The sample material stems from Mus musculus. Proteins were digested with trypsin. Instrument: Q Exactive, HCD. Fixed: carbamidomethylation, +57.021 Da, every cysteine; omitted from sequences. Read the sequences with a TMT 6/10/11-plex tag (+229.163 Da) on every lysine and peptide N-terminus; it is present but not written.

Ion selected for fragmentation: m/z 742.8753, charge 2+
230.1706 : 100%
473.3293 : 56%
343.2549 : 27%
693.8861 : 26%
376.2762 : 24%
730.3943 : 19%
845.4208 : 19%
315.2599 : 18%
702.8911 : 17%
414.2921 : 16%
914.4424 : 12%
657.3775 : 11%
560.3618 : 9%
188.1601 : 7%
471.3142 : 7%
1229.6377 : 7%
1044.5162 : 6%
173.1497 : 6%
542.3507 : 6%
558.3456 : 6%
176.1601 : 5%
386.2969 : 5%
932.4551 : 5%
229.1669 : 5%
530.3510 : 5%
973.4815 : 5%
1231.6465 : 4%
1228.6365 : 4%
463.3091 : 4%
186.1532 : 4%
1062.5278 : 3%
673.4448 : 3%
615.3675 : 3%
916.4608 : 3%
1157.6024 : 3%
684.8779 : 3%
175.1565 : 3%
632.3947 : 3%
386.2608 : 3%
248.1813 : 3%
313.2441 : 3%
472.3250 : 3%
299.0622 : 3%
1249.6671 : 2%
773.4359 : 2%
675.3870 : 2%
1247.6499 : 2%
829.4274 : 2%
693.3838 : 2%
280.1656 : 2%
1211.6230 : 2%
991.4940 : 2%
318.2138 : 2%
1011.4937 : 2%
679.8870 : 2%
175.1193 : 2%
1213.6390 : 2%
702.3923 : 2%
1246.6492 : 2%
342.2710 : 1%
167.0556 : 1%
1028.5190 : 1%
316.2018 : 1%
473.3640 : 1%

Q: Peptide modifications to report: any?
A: Reportable modification: yes; phosphorylation on S8.

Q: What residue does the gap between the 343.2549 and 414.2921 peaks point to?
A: Difference 71.0372, in line with alanine (A) (residue mass 71.0371).

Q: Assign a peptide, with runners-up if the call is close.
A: LAGSGDDS[+79.9663]PK
Reliability: almost certain, 99%

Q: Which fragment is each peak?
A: 230.1706 -> tag ion | 315.2599 -> a1 | 343.2549 -> b1 | 376.2762 -> y1 | 386.2969 -> a2 | 414.2921 -> b2 | 471.3142 -> b3 | 473.3293 -> y2 | 530.3510 -> a4 | 542.3507 -> y3-H3PO4 | 558.3456 -> b4 | 615.3675 -> b5 | 657.3775 -> y4-H3PO4 | 693.8861 -> p-H3PO4²⁺ | 730.3943 -> b6 | 829.4274 -> y6-H3PO4 | 845.4208 -> b7 | 914.4424 -> b8-H3PO4 | 916.4608 -> y7-H3PO4 | 973.4815 -> y8-H3PO4 | 1011.4937 -> b9-H3PO4 | 1044.5162 -> y9-H3PO4

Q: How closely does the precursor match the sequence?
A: By calculation the m/z is 742.8735, which means an error of +2.4 ppm.

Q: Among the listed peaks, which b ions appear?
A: b1, b2, b3, b4, b5, b6 and b7.

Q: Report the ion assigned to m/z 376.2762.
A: Ion y1 is the peak at m/z 376.2762: the last residue (K), charge 1+.